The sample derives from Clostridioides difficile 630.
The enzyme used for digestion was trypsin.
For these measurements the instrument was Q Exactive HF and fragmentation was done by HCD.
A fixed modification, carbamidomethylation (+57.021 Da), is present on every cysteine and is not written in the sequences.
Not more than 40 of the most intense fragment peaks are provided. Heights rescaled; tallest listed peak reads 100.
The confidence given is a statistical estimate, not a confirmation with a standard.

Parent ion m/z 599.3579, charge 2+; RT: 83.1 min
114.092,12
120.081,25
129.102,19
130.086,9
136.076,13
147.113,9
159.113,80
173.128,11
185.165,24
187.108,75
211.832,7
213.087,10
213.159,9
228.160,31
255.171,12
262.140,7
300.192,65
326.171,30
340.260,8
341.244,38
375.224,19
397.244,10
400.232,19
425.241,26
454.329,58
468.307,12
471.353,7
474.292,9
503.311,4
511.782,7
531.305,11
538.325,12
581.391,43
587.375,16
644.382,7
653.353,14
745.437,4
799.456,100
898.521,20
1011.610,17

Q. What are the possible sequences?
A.
1. SVLVPDLVLDK	confident, 99%

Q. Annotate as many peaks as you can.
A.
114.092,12 [?]
120.081,25 [?]
129.102,19 [y1-H2O]
130.086,9 [y1-NH3]
136.076,13 [?]
147.113,9 [y1]
159.113,80 [a2]
173.128,11 [?]
185.165,24 [int(VL-CO)]
187.108,75 [b2]
211.832,7 [?]
213.087,10 [int(PD)]
213.159,9 [int(VL)]
228.160,31 [?]
255.171,12 [?]
262.140,7 [y2]
300.192,65 [b3]
326.171,30 [int(PDL)]
340.260,8 [?]
341.244,38 [?]
375.224,19 [y3]
397.244,10 [?]
400.232,19 [y7²⁺]
425.241,26 [int(LVPD)]
454.329,58 [?]
468.307,12 [?]
471.353,7 [?]
474.292,9 [y4]
503.311,4 [?]
511.782,7 [?]
531.305,11 [?]
538.325,12 [int(PDLVL)]
581.391,43 [?]
587.375,16 [y5]
644.382,7 [?]
653.353,14 [int(PDLVLD)]
745.437,4 [?]
799.456,100 [y7]
898.521,20 [y8]
1011.610,17 [y9]

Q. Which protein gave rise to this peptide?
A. Isoleucine--tRNA ligase (ileS, Q182V2), residues 578 to 588.

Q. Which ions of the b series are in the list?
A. b2 and b3.

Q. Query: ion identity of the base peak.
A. For m/z 799.456, the assignment is y7: the last 7 residues (PDLVLDK), charge 1+.